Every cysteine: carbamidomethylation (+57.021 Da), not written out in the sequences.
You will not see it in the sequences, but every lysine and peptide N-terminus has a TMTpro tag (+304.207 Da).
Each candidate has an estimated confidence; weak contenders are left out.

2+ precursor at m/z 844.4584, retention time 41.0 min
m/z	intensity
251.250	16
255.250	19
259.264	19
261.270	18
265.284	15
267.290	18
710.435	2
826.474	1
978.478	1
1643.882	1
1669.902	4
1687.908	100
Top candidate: GGAGTSQDGTTK, probability 60%; or none of these, probability 40%
Peak labels: y4 (710.44), b8 (978.48), precursor (1687.91)

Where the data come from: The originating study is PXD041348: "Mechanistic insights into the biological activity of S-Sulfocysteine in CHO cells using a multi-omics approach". Material from Cricetulus griseus was analysed. Recorded for this sample: run type: fraction series; strain: CHO-K1 GS; material: cells; extract: tryptic peptides, high pH reversed-phase fraction; fraction: fraction 2. Protease: trypsin. Instrument = timsTOF Pro.